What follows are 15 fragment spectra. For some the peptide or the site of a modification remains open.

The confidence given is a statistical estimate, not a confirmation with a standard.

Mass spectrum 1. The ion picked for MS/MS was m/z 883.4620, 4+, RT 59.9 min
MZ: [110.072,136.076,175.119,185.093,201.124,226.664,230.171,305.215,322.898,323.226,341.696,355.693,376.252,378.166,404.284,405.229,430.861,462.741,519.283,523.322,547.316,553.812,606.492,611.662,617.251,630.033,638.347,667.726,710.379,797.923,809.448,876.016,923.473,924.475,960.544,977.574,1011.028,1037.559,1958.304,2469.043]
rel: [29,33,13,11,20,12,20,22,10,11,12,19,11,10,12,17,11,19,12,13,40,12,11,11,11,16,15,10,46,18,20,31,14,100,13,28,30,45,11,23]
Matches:
- [TMTpro]-QNYVDLVSSLSPSLESSSQVEPGTDRK[TMTpro] - 0.90
Explained intensity: 55%
Cleavages seen: 9 of 26
Protein's organism: Homo sapiens
Peak annotations: imm. Y = 136.076, internal SP = 185.093, internal SL = 201.124, cleaved tag = 305.215, internal YVD = 378.166, b2 = 547.316, y7++ = 553.812, b3 = 710.379, y12++ = 797.923, b4 = 809.448, b5 = 924.475, y6-NH3 = 960.544, y6 = 977.574, y16++ = 1011.028, b6 = 1037.559

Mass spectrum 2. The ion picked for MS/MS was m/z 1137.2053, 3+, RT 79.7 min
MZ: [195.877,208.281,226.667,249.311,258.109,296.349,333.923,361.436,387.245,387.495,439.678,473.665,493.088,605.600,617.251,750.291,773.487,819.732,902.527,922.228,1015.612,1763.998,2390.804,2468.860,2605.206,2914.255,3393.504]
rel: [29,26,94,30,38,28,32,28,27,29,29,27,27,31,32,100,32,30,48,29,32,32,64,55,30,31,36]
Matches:
- [TMTpro]-QQLVELVAEQADLEQTFNPSDPDC[Methylthio]VDR - 0.60
Peak annotations: y6 = 750.291, b4 = 773.487, b5 = 902.527, b6 = 1015.612

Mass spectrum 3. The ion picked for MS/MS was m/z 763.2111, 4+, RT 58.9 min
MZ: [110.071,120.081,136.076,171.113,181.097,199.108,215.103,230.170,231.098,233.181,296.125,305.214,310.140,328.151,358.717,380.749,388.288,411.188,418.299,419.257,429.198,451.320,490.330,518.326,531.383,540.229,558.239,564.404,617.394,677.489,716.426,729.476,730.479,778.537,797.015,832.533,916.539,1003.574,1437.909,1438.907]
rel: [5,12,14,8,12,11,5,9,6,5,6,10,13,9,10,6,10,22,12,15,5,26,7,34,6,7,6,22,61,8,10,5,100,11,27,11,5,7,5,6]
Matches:
- [TMTpro]-NVVLPTETEVAPAK[TMTpro]DVTLLK[TMTpro] - 0.99
Explained intensity: 74%
Cleavages seen: 10 of 19
Protein's organism: Homo sapiens
Peak annotations: internal VA = 171.113, internal PT-H2O = 181.097, internal PT = 199.108, internal DV = 215.103, internal TE = 231.098, cleaved tag = 305.214, internal PTE-H2O = 310.140, internal PTE = 328.151, b1 = 419.257, internal PTET = 429.198, y1 = 451.320, a2 = 490.330, b2 = 518.326, internal PTETE = 558.239, y2 = 564.404, b3 = 617.394, y3 = 677.489, internal PAK[TMTpro]D = 716.426, b4 = 730.479, y4 = 778.537, y9++ = 797.015, y10++ = 832.533, internal PAK[TMTpro]DVT = 916.539

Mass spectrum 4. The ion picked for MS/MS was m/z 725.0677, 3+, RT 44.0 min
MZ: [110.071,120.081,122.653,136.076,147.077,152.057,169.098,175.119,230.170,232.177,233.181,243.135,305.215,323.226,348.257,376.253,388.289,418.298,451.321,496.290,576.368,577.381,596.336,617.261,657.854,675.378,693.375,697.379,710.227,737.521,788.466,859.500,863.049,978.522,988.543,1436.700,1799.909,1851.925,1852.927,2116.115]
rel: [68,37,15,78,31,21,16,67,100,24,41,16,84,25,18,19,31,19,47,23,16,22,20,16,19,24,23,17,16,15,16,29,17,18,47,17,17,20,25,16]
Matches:
- [TMTpro]-K[TMTpro]MMADEALGSGLVSR - 0.90
Explained intensity: 29%
Cleavages seen: 6 of 14
Protein's organism: Homo sapiens
Peak annotations: y1 = 175.119, cleaved tag = 305.215, b6++ = 657.854, y7 = 675.378, b7++ = 693.375, b1 = 737.521, y8 = 788.466, y9 = 859.500, y10 = 988.543, y14 = 1436.700

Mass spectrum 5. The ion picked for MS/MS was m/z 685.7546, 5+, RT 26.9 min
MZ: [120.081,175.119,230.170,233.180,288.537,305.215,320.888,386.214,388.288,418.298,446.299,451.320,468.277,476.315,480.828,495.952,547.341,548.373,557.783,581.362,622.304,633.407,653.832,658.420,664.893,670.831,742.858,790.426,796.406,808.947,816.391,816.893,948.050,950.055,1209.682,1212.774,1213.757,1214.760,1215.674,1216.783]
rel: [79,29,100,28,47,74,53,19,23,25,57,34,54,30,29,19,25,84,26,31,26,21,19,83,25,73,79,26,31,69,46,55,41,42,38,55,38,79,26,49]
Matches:
- [TMTpro]-AM[Oxidation]K[TMTpro]PPGGESSNLFGSPEEATPSSRPNR - 0.90
Explained intensity: 30%
Cleavages seen: 7 of 26
Protein's organism: Homo sapiens
Peak annotations: imm. F = 120.081, y1 = 175.119, cleaved tag = 305.215, y3 = 386.214, y10++ = 557.783, y11++ = 622.304, y12++ = 670.831, y14++ = 742.858, y7-NH3 = 796.406, y15++ = 816.391, y15++ iso1 = 816.893

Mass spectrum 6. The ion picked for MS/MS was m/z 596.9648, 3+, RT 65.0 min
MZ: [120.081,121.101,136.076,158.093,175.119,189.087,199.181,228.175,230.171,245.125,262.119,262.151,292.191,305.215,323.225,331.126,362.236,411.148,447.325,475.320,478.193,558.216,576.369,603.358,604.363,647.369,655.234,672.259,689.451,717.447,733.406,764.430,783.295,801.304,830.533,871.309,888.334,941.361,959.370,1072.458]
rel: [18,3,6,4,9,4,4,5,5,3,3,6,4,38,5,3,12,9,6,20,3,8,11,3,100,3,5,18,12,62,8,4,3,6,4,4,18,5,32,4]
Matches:
- [TMTpro]-GLELIASENFC[Methylthio]SR - 0.99
Explained intensity: 89%
Cleavages seen: 12 of 12
Protein's organism: Homo sapiens
Peak annotations: imm. F = 120.081, y1-NH3 = 158.093, y1 = 175.119, y2-NH3 = 245.125, internal NF = 262.119, y2 = 262.151, cleaved tag = 305.215, internal SEN = 331.126, b1 = 362.236, y3 = 411.148, a2 = 447.325, b2 = 475.320, internal SENF = 478.193, y4 = 558.216, a3 = 576.369, b3 = 604.363, y5-NH3 = 655.234, y5 = 672.259, a4 = 689.451, b4 = 717.447, y6-H2O = 783.295, y6 = 801.304, b5 = 830.533, y7-NH3 = 871.309, y7 = 888.334, y8-H2O = 941.361, y8 = 959.370, y9 = 1072.458

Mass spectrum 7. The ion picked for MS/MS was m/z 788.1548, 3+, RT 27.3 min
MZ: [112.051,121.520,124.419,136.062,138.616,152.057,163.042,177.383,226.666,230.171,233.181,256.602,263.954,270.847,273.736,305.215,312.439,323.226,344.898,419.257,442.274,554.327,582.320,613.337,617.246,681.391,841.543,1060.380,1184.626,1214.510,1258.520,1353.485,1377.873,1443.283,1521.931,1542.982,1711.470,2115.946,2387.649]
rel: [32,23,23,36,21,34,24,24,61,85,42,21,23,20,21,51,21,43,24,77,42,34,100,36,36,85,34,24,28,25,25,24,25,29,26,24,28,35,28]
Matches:
- [TMTpro]-NYVPPK[TMTpro]GDK[TMTpro]K[TMTpro] - 0.90
Explained intensity: 27%
Cleavages seen: 3 of 9
Protein's organism: Homo sapiens
Peak annotations: cleaved tag = 305.215, b1 = 419.257, a2 = 554.327, b2 = 582.320, b3 = 681.391, y7++ = 841.543

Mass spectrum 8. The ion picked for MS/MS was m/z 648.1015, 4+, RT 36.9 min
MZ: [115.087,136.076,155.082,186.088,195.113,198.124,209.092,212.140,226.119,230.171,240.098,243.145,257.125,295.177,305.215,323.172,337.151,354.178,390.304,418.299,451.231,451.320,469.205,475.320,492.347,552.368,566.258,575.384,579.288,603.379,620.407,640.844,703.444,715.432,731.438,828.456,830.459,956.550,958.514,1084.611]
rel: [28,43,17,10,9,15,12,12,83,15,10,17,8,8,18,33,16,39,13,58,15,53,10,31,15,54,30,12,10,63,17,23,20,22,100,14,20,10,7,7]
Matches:
- [TMTpro]-IGQQPQQPGAPPQQDYTK[TMTpro] - 0.99
Explained intensity: 84%
Cleavages seen: 12 of 17
Protein's organism: Homo sapiens
Peak annotations: imm. Y = 136.076, internal PG = 155.082, internal GQ = 186.088, internal PP = 195.113, internal QP-CO = 198.124, internal QP = 226.119, internal QQ = 257.125, cleaved tag = 305.215, internal PPQ = 323.172, internal QQP = 354.178, a1 = 390.304, b1 = 418.299, internal PQQP = 451.231, y1 = 451.320, internal PQQD = 469.205, b2 = 475.320, y2 = 552.368, internal PPQQD = 566.258, a3 = 575.384, internal PQQPGA = 579.288, b3 = 603.379, y8++ = 640.844, a4 = 703.444, y3 = 715.432, b4 = 731.438, y4 = 830.459, b6 = 956.550, y5 = 958.514, b7 = 1084.611

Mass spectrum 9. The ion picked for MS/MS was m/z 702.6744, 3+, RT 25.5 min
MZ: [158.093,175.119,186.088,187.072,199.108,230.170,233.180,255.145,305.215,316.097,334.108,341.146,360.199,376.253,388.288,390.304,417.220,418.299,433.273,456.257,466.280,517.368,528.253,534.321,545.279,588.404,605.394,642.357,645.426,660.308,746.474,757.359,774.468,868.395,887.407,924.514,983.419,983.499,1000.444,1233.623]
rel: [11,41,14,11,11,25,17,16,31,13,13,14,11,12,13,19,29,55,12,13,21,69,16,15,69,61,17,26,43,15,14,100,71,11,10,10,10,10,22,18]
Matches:
- [TMTpro]-LVAGEM[Oxidation]GQNEPDQGGQR - 0.99
Explained intensity: 76%
Cleavages seen: 12 of 16
Protein's organism: Homo sapiens
Peak annotations: y1-NH3 = 158.093, y1 = 175.119, internal GQ = 186.088, internal GE = 187.072, cleaved tag = 305.215, internal GEM[Oxidation]-H2O = 316.097, internal GEM[Oxidation] = 334.108, internal NEP = 341.146, y3 = 360.199, a1 = 390.304, y4 = 417.220, b1 = 418.299, b2 = 517.368, y5-NH3 = 528.253, y5 = 545.279, b3 = 588.404, b4 = 645.426, y6 = 660.308, a5 = 746.474, y7 = 757.359, b5 = 774.468, y8-H2O = 868.395, y9-NH3 = 983.419, y9 = 1000.444

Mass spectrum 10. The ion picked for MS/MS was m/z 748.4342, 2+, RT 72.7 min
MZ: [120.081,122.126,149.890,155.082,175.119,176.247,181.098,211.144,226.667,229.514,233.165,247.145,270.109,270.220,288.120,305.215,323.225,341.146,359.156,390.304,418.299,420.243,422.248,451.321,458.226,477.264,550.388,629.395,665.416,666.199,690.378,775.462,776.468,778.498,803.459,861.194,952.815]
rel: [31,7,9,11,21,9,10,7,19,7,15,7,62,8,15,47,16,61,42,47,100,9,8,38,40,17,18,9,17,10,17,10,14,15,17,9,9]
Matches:
- [Acetyl]-SASAVFILDVK[TMTpro] - 0.99
Explained intensity: 49%
Cleavages seen: 7 of 10
Protein's organism: Homo sapiens
Peak annotations: imm. F = 120.081, internal VF = 247.145, b3-H2O = 270.109, b3 = 288.120, cleaved tag = 305.215, b4-H2O = 341.146, b4 = 359.156, y1 = 451.321, b5 = 458.226, y2 = 550.388, y3 = 665.416, y4 = 778.498

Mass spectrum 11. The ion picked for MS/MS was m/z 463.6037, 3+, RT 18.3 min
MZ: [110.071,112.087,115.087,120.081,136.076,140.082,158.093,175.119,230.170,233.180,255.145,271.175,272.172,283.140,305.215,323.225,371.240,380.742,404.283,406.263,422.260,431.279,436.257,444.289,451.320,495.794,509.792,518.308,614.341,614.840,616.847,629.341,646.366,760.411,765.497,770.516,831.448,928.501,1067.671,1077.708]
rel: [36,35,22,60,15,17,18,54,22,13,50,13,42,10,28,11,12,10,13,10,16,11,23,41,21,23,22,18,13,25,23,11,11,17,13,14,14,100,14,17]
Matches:
- [TMTpro]-RPANQFVPR - 0.99
Explained intensity: 57%
Cleavages seen: 8 of 8
Protein's organism: Homo sapiens
Peak annotations: imm. R-NH3 = 112.087, imm. F = 120.081, y1-NH3 = 158.093, y1 = 175.119, y2-NH3 = 255.145, b2-NH3++ = 271.175, y2 = 272.172, internal PAN = 283.140, cleaved tag = 305.215, y3 = 371.240, b5++ = 436.257, b6++ = 509.792, y4 = 518.308, y5-NH3 = 629.341, y5 = 646.366, y6 = 760.411, y7 = 831.448, y8 = 928.501

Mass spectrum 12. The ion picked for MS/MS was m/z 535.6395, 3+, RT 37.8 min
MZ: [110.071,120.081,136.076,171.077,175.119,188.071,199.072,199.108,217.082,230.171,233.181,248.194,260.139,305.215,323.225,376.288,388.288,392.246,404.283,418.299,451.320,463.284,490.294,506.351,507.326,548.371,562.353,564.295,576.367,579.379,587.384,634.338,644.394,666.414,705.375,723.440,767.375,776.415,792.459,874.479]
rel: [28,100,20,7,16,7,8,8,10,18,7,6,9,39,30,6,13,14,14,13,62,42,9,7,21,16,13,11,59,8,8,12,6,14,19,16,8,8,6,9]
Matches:
- [TMTpro]-SALFSESQK[TMTpro] - 0.99
Explained intensity: 56%
Cleavages seen: 7 of 8
Protein's organism: Homo sapiens
Peak annotations: imm. F = 120.081, internal SE-H2O = 199.072, internal SE = 217.082, cleaved tag = 305.215, b1 = 392.246, y1 = 451.320, b2 = 463.284, a3 = 548.371, y2-NH3 = 562.353, b3 = 576.367, y2 = 579.379, y3 = 666.414, b4 = 723.440, b5-H2O = 792.459

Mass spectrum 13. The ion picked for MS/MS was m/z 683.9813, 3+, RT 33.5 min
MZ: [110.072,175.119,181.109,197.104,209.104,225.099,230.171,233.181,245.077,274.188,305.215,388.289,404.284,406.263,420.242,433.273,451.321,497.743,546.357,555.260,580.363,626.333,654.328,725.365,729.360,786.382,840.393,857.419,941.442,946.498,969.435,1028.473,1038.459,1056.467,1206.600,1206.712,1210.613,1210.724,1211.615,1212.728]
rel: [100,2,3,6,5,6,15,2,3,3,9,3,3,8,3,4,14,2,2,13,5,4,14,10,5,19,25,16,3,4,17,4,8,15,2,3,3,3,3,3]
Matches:
- [TMTpro]-TC[Methylthio]VADESHAGC[Methylthio]EK[TMTpro] - 0.99
Explained intensity: 84%
Cleavages seen: 12 of 12
Protein's organism: Bos taurus
Peak annotations: imm. H = 110.072, internal HA-CO = 181.109, internal SH-CO = 197.104, internal HA = 209.104, internal SH = 225.099, internal DE = 245.077, cleaved tag = 305.215, b1 = 406.263, y1 = 451.321, y6++ = 497.743, b2 = 555.260, y2 = 580.363, a3 = 626.333, b3 = 654.328, b4 = 725.365, y3 = 729.360, y4 = 786.382, b5 = 840.393, y5 = 857.419, a6 = 941.442, b6 = 969.435, a7 = 1028.473, b7-H2O = 1038.459, b7 = 1056.467

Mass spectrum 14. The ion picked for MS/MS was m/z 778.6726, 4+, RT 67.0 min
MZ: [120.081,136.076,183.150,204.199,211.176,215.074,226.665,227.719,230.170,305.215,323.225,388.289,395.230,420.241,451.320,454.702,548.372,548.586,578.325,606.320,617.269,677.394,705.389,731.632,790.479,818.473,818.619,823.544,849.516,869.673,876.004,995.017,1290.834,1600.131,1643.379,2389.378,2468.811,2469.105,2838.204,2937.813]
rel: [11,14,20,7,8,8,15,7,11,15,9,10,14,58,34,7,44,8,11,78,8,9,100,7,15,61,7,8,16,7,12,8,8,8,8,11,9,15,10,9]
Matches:
- [TMTpro]-DWVIPPISC[Methylthio]PENEK[TMTpro]GPFPK[TMTpro] - 0.90
Explained intensity: 66%
Cleavages seen: 8 of 18
Protein's organism: Homo sapiens
Peak annotations: imm. F = 120.081, cleaved tag = 305.215, internal PPIS = 395.230, b1 = 420.241, y1 = 451.320, y2 = 548.372, a2 = 578.325, b2 = 606.320, a3 = 677.394, b3 = 705.389, a4 = 790.479, b4 = 818.473, y5 = 849.516, y10++ = 876.004

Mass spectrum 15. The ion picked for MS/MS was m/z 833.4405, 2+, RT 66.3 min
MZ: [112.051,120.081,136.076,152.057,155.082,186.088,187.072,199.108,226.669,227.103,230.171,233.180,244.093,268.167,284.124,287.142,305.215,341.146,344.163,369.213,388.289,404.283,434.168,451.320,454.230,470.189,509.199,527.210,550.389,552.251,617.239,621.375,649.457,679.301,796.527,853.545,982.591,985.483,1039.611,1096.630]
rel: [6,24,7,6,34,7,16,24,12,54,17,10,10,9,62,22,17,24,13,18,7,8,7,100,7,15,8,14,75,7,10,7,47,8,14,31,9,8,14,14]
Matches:
- [Acetyl]-MLGPEGGEGFVVK[TMTpro] - 0.99
Explained intensity: 81%
Cleavages seen: 10 of 12
Protein's organism: Homo sapiens
Peak annotations: imm. F = 120.081, internal GP = 155.082, internal EG = 187.072, internal PE-CO = 199.108, internal PE = 227.103, internal EGG = 244.093, internal LGP = 268.167, internal GPE = 284.124, b2 = 287.142, cleaved tag = 305.215, internal GPEG = 341.146, b3 = 344.163, y1 = 451.320, internal PEGGE = 470.189, internal PEGGEG = 527.210, y2 = 550.389, b5-H2O = 552.251, y3 = 649.457, y4 = 796.527, y5 = 853.545, y6 = 982.591, y7 = 1039.611, y8 = 1096.630

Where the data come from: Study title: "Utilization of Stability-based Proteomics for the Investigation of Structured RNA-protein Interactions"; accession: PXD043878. Sample species: Homo sapiens. The sample: strain: LNCaP; material: nuclear lysate. Enzyme used for proteolysis: trypsin. The measurements used Orbitrap Exploris 480 as the mass spectrometer and HCD for fragmentation.